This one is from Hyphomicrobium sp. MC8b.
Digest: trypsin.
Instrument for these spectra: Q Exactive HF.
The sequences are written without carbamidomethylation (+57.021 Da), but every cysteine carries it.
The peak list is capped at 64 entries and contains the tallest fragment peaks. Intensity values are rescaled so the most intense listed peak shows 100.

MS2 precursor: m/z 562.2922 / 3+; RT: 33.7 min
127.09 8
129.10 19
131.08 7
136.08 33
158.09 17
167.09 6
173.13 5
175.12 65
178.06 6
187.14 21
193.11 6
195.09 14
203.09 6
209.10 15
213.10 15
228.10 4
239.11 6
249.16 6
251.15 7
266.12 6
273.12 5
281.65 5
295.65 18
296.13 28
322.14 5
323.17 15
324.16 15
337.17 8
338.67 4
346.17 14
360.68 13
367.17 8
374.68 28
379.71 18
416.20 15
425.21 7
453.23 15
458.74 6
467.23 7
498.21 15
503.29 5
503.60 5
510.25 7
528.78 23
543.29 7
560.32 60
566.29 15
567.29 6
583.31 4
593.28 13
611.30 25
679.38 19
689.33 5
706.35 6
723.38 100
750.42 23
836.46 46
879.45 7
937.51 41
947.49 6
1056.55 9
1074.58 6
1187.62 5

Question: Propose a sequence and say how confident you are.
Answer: TGHAMLHTLYGQSLR, probability 0.99

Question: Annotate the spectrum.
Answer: 131.08 [a_2], 136.08 [imm Y], 158.09 [y_1-17], 167.09 [internal GH-28], 175.12 [y_1], 195.09 [internal GH], 203.09 [internal AM], 209.10 [internal HA], 239.11 [internal HT], 251.15 [internal LH], 266.12 [internal GHA], 273.12 [internal GQS], 296.13 [b_3], 367.17 [b_4], 374.68 [b_7^2], 416.20 [b_8-18^2], 425.21 [b_8^2], 453.23 [internal HAML], 498.21 [b_5], 503.29 [y_4], 528.78 [y_9-18^2], 543.29 [y_5-17], 560.32 [y_5], 583.31 [a_6], 593.28 [b_6-18], 611.30 [b_6], 706.35 [y_6-17], 723.38 [y_6], 836.46 [y_7], 937.51 [y_8], 1056.55 [y_9-18], 1074.58 [y_9]

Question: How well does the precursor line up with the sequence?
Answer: The error is +1.9 ppm, given a calculated m/z of 562.2911.

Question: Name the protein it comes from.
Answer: Succinate dehydrogenase flavoprotein subunit (SAMN04488557_3287, A0A1I7NSN5, Hyphomicrobium facile), residues 163 to 177; number of other genes with the same peptide: 1.

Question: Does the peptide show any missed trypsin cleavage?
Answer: No, none.